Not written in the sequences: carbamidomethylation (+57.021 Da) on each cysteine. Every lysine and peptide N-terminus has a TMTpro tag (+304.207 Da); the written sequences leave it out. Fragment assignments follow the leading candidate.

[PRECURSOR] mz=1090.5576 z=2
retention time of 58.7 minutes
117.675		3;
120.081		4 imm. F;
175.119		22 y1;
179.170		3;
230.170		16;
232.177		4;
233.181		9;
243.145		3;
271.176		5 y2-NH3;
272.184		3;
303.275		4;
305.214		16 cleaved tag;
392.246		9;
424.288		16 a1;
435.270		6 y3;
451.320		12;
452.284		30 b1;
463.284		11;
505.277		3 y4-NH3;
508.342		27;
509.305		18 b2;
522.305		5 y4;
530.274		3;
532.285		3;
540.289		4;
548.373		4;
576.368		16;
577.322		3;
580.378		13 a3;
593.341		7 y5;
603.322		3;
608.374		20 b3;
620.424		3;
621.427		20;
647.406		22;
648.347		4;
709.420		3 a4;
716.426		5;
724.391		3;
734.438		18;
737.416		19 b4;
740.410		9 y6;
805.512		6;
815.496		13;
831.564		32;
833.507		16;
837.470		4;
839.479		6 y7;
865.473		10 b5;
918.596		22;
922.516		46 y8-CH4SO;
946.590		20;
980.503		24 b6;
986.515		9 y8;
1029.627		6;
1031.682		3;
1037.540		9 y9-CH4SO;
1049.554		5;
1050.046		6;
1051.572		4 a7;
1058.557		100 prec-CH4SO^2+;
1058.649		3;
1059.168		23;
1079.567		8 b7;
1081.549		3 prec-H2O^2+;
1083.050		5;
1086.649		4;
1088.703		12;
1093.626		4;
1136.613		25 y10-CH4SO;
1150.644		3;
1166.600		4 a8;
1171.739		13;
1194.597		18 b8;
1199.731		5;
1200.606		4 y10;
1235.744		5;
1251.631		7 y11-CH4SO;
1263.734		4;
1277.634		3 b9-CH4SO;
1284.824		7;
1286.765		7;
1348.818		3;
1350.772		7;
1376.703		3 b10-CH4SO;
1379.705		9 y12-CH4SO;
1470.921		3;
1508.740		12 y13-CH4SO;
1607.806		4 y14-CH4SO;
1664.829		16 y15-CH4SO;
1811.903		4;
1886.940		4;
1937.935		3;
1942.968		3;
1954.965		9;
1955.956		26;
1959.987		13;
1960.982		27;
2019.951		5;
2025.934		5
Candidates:
- FGVEQDVDM(+15.99)VFASFIR - very high, 99%
Modified residues: oxidation on M9; Elemental formula: C93[13C]7H151N21[15N]2O29S; Precursor mass error: +2.8 ppm; Backbone bonds with an ion: 14 of 15; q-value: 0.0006; Species: Homo sapiens

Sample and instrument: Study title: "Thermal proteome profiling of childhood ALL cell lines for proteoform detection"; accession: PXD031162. Taxonomy: Homo sapiens. Conditions of this sample: material: cells; health: childhood B cell precursor acute lymphoblastic leukemia; extract: soluble protein after heat treatment; fraction: 57. Proteins were cut into peptides with trypsin. Instrument and fragmentation method: Q Exactive HF, HCD.